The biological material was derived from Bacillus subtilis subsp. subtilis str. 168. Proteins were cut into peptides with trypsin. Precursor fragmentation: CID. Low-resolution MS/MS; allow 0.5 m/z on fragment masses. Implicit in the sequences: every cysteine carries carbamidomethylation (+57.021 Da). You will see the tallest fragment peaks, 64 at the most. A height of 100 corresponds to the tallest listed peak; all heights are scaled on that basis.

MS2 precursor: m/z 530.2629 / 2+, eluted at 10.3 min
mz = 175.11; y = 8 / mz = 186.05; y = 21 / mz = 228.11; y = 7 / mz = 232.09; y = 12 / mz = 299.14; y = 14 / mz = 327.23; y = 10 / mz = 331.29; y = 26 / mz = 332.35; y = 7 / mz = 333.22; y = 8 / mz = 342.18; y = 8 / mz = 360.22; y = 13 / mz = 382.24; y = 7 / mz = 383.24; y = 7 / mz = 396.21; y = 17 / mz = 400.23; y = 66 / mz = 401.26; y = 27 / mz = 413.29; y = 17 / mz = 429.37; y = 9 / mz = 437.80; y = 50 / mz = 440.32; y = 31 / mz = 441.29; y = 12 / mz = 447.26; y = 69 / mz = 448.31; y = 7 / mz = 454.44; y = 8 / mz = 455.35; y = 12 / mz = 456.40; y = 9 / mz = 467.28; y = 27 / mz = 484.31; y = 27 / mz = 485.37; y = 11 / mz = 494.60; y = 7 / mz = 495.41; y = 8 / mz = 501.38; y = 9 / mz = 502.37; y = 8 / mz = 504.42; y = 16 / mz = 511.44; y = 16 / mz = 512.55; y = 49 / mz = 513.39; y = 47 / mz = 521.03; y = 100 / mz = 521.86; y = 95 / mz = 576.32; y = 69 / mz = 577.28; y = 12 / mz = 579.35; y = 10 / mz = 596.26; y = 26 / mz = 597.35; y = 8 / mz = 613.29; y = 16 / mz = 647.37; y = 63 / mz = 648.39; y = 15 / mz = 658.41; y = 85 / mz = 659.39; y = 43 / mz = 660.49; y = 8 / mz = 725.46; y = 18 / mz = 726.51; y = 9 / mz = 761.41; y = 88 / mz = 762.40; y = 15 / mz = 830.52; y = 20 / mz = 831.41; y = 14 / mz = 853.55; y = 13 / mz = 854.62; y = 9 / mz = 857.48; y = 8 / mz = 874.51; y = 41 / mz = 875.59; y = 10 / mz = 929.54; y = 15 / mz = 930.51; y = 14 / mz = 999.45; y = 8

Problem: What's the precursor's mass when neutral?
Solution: Computed: 1058.511 Da. Method: (m/z − 1.00728) × 2.

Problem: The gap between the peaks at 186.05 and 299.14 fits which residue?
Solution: Observed 113.09, residue mass 113.08, matched to leucine or isoleucine (L/I).

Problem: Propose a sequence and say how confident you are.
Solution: ANLNAESQGR, 0.99

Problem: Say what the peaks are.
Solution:
* 175.11 = y1
* 232.09 = y2
* 360.22 = y3
* 447.26 = y4
* 576.32 = y5
* 647.37 = y6
* 761.41 = y7
* 874.51 = y8
* 437.80 = y8^2+
* 186.05 = b2
* 299.14 = b3
* 413.29 = b4
* 484.31 = b5
* 613.29 = b6
* 342.18 = y3-H2O
* 396.21 = b4-NH3
* 467.28 = b5-NH3
* 596.26 = b6-NH3
* 521.03 = prec-H2O^2+
* 448.31 = y4 isotope
* 485.37 = b5 isotope
* 577.28 = y5 isotope
* 597.35 = b6-NH3 isotope
* 648.39 = y6 isotope
* 762.40 = y7 isotope
* 875.59 = y8 isotope

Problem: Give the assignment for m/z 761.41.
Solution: Identity of m/z 761.41: y7 - the last 7 residues (NAESQGR), charge 1+.

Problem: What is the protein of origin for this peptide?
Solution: Manganese catalase (ydbD, P80878), residues 144 to 153.

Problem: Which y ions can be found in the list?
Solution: y1, y2, y3, y4, y5, y6, y7 and y8.